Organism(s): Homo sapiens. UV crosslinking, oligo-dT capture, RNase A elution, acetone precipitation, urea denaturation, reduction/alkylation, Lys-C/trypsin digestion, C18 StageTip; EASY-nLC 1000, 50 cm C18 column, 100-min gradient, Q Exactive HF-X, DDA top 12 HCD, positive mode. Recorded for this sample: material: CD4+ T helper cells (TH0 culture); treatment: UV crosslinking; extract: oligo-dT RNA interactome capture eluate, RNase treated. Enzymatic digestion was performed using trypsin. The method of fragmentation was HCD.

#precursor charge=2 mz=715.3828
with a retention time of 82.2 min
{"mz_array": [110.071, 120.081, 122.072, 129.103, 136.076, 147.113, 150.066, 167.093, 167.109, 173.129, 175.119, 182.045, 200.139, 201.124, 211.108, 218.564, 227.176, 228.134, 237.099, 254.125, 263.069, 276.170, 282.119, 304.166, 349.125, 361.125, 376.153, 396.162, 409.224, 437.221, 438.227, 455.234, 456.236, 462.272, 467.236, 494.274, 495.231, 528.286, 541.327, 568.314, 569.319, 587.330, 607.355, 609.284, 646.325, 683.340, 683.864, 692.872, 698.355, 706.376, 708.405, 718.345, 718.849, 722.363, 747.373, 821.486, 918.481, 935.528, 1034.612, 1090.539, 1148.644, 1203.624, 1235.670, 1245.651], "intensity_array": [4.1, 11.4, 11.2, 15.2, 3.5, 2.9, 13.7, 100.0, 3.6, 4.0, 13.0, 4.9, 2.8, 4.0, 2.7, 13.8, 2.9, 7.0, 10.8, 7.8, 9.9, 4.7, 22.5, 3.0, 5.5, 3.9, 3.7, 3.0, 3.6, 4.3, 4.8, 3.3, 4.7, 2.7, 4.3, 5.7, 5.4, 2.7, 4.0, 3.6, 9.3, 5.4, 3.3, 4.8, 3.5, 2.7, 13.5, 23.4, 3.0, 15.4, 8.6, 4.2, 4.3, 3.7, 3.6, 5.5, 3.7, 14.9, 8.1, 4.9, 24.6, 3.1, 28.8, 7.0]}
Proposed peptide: H(cam)SNVNLTIFTAR (confidence 75%); else (cam)-HSNVNLTIFTAR (confidence 15%)
The doubt is over which residue is modified.
Measured neutral mass: 1428.751 Da
Peak assignments under the best match:
110.071: H immonium
120.081: F immonium
167.093: a1
175.119: y1
200.139: internal NL-CO
228.134: internal NL
254.125: a2
282.119: b2
396.162: b3
467.236: a4
494.274: y4
495.231: b4
607.355: y5
706.376: prec-H2O++
708.405: y6
722.363: b6
821.486: y7
918.481: b8-H2O
935.528: y8
1034.612: y9
1148.644: y10
1235.670: y11